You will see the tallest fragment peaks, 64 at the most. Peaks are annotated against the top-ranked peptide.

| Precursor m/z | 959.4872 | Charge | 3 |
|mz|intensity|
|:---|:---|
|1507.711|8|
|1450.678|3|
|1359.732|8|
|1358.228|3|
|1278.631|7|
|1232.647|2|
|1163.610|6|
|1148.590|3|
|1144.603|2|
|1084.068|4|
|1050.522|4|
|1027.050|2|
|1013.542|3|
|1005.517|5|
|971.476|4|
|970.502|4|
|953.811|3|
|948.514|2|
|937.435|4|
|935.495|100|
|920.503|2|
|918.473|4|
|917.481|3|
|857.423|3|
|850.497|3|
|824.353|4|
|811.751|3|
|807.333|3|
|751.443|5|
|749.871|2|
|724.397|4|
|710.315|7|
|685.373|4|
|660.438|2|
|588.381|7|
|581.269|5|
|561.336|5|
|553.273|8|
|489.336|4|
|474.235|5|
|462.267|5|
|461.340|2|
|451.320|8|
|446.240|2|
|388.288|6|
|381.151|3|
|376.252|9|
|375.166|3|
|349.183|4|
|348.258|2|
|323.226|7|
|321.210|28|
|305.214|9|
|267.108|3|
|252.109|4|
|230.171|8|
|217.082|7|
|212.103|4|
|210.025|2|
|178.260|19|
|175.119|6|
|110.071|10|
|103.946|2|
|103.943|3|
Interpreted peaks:
immonium H	110.07
y1	175.12
internal PN	212.10
b2	217.08
internal NH	252.11
internal HE	267.11
tag ion	305.21
y3	349.18
internal PNY	375.17
internal NHE	381.15
y4	462.27
internal PNYV	474.24
a5	553.27
y5	561.34
b5	581.27
internal NLK[TMTpro]	660.44
b9++	685.37
b6	710.32
y6	724.40
b7-NH3	807.33
b7	824.35
b13++	857.42
y8-H2O	917.48
y8-NH3	918.47
y8	935.50
b8	937.44
p-NH3+++	953.81
y15++	970.50
b15++	971.48
y16++	1027.05
y9	1050.52
y17++	1084.07
y18++	1148.59
y10	1163.61
y11	1278.63
y13	1450.68
y14	1507.71
Best hit: TDLNHENLK[TMTpro]GGDDLDPNYVLSSR
Estimated confidence: secure
Mods: a TMTpro tag on K9
Chemical formula: C116[13C]7H195N33[15N]2O44
Precursor error: +4.3 ppm
Backbone bonds with an ion: 16 of 22
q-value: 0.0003
Species: Mus musculus
Order not shown by the fragments: T1-D2, L3-H5, G11-D12, P16-N17

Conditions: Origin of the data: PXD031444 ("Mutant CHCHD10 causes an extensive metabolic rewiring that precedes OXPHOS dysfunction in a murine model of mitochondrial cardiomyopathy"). Biological source: Mus musculus. Experimental condition: material: heart. Protease: trypsin. Instrument: Orbitrap Fusion Lumos; fragmentation: HCD.